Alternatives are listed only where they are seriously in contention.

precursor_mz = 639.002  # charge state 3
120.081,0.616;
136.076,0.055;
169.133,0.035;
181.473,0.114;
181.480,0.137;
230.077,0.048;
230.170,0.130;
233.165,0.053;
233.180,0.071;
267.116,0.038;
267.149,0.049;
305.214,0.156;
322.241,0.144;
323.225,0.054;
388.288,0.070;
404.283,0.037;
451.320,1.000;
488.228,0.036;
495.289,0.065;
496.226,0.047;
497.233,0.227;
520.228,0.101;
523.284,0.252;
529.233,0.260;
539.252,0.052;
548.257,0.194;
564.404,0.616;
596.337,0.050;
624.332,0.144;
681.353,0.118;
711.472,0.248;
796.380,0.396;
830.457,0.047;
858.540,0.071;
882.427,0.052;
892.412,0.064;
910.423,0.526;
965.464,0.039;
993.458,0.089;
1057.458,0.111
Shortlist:
- [TMTpro]-W[Dioxidation]TGDNM[Oxidation]FFIK[TMTpro] (high)
PTMs: a TMTpro tag on the N-terminus, dioxidation on W1, oxidation on M6 and a TMTpro tag on K10
Formula: C76[13C]14H133N15[15N]4O24S
Explained intensity: 70%
Bonds covered: 9 of 9
Order not fixed by the main ion series: none
Labelled peaks:
451.32 y1
564.40 y2
711.47 y3
858.54 y4
523.28 b1
624.33 b2
681.35 b3
796.38 b4
910.42 b5
1057.46 b6
892.41 b5-H2O
993.46 b6-CH4SO
495.29 a1
596.34 a2
882.43 a5
230.08 int DN
120.08 imm(F)
305.21 cleaved tag

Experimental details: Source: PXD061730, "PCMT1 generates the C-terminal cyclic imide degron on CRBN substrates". Organisms in this study: Homo sapiens and Mus musculus. The study tests whether the enzyme PCMT1 forms the C-terminal cyclic imide degron recognised by cereblon (CRBN), and how PCMT1 and CRBN regulate substrates such as GLUL and PPA1. The deposited runs are high-pH fractions of one TMT-multiplexed proteome of hippocampus from wild-type and Crbn knockout mice, with 4 mice per genotype. The sample: run type: fraction series; material: hippocampus; tmt channels: wild type and Crbn knockout mice (4 each); fraction: 7. The protease used was trypsin. Spectra from Orbitrap Eclipse, fragmentation method HCD.